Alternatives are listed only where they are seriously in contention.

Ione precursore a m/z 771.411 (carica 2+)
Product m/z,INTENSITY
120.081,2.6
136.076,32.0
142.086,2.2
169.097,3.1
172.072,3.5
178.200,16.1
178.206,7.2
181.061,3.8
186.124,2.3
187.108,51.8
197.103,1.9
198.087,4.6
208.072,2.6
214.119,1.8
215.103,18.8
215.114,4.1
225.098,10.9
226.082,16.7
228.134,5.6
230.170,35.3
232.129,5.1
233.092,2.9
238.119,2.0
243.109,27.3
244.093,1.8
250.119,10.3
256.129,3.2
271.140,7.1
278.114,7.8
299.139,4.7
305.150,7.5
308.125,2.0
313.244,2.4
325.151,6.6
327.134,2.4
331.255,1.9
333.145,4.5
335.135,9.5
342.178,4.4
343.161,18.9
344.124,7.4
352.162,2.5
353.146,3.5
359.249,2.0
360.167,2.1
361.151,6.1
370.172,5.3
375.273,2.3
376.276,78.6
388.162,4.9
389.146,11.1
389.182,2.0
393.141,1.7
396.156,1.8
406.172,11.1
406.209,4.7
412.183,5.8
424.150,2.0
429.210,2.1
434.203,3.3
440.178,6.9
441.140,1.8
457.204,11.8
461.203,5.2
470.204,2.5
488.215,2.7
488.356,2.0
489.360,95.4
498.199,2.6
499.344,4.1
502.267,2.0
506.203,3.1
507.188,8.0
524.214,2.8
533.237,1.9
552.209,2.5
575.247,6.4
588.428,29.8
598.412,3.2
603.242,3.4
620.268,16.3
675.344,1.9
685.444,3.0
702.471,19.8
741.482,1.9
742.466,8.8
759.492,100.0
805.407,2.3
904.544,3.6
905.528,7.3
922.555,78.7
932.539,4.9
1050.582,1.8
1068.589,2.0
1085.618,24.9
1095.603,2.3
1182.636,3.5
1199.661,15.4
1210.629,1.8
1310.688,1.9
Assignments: 376.276 is y1; 489.360 is y2; 588.428 is y3; 702.471 is y4; 759.492 is y5; 922.555 is y6; 1085.618 is y7; 1199.661 is y8; 215.103 is b2; 343.161 is b3; 457.204 is b4; 620.268 is b5; 359.249 is y1-NH3; 685.444 is y4-NH3; 742.466 is y5-NH3; 905.528 is y6-NH3; 1068.589 is y7-NH3; 1182.636 is y8-NH3; 1310.688 is y9-NH3; 325.151 is b3-H2O; 440.178 is b4-NH3; 603.242 is b5-NH3; 187.108 is a2; 429.210 is a4; 172.072 is internal-GN; 186.124 is internal-NV-CO; 214.119 is internal-NV; 215.114 is internal-QN-CO; 228.134 is internal-VQ; 243.109 is internal-QN; 250.119 is internal-NY-CO; 271.140 is internal-GNV; 278.114 is internal-NY; 299.139 is internal-YY-CO; 327.134 is internal-YY; 335.135 is internal-YGN; 342.178 is internal-VQN; 406.172 is internal-QNY; 434.203 is internal-YGNV; 498.199 is internal-NYYG; 136.076 is immonium Y; 230.170 is tag ion
Proposed peptides:
- DVQNYYGNVLK(+229.16), 99%
Elemental formula: C67[13C]4H109N16[15N]O21
Monoisotopic mass: 1540.8088 Da
Matched intensity: 77%
Cleavages seen: 9 of 10
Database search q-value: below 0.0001
Source protein: Arsenite methyltransferase (As3mt, Q91WU5)
Position in protein: 13-23
Organism: Mus musculus
Neutral mass: 1540.807 Da

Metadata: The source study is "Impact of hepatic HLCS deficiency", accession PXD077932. This one is from Mus musculus. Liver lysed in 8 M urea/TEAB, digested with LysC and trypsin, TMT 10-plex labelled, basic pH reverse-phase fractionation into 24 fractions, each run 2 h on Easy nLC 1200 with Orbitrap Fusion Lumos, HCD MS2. Conditions of this sample: run type: fraction series; material: liver; genotype: Hlcs floxed; time: 24 h fasted; tmt mix: eGFP-injected control and iCre-injected Hlcs liver knockout; fraction: 16. The protein sample was treated with trypsin for digestion. Mass spectrometer Orbitrap Fusion Lumos, fragmentation HCD.